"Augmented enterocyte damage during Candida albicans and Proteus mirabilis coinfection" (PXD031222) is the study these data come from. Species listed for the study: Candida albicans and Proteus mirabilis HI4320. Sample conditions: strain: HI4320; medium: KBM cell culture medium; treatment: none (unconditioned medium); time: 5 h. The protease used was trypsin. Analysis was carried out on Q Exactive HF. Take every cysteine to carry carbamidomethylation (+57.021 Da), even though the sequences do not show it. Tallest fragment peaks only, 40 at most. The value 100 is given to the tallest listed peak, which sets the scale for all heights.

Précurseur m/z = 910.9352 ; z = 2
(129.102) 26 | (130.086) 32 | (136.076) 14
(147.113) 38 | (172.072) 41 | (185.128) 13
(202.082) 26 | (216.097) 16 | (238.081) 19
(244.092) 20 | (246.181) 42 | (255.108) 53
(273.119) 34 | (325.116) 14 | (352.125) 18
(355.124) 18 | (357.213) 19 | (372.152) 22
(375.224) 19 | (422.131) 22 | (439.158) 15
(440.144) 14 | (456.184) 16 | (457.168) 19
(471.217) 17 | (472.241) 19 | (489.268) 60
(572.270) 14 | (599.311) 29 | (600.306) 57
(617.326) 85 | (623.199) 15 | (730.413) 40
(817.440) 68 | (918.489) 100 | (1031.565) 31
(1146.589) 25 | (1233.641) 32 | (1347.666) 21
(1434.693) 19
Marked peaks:
147.113  y1
246.181  y2
375.224  y3
489.268  y4
617.326  y5
730.413  y6
817.440  y7
918.489  y8
1031.565  y9
1146.589  y10
1233.641  y11
1347.666  y12
1434.693  y13
172.072  b2
273.119  b3
129.102  y1-H2O
130.086  y1-NH3
357.213  y3-H2O
472.241  y4-NH3
599.311  y5-H2O
600.306  y5-NH3
255.108  b3-H2O
456.184  b5-H2O
457.168  b5-NH3
202.082  internal NS
216.097  internal TN
244.092  internal NE
372.152  internal QNE
471.217  internal QNEV
Possible identities:
* NGTNSNSDITSIQNEVK - 99%
PTMs: none | Elemental formula: C72H121N23O32 | Theoretical neutral mass: 1819.8548 Da | Error: +0.6 ppm | Matched intensity: 86% | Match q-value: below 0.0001 | Observed mass: 1819.856 Da | Stretches of unproven order: N1-G2